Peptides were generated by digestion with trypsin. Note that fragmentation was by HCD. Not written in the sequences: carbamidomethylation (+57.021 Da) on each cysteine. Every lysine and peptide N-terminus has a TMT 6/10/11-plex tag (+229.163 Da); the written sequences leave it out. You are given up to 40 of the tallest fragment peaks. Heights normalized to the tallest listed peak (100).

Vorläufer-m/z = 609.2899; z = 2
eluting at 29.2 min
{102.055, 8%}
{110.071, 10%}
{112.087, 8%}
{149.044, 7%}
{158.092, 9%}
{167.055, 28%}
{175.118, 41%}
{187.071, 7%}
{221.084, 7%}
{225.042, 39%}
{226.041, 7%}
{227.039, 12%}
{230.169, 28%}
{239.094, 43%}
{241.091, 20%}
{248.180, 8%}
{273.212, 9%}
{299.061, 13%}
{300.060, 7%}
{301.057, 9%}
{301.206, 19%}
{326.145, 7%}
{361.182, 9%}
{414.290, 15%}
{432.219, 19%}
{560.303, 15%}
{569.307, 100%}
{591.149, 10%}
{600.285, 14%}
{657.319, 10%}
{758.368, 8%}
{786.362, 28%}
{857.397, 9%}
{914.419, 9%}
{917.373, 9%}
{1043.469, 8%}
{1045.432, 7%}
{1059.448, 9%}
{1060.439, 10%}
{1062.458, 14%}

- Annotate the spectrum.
  - y1 +R, 175.118
- y3 +GE, 361.182
- y4 +A, 432.219
- y7 +LY[Phospho]E, 917.373
- b1 +A, 301.206
- b2 +L, 414.290
- b3 +Y[Phospho], 657.319
- b4 +E, 786.362
- b5 +A, 857.397
- b6 +G, 914.419
- b7 +E, 1043.469
- y1-NH3, 158.092
- a1, 273.212
- a4, 758.368
- prec-H3PO4(2+), 560.303
- prec-H2O(2+), 600.285
- E immonium, 102.055
- R-NH3 immonium, 112.087
- intact tag, 230.169

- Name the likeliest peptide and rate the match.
    ALY[Phospho]EAGER: near certain, 99%

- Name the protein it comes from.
  Annexin A1 (ANXA1, P04083), residues 205 to 212.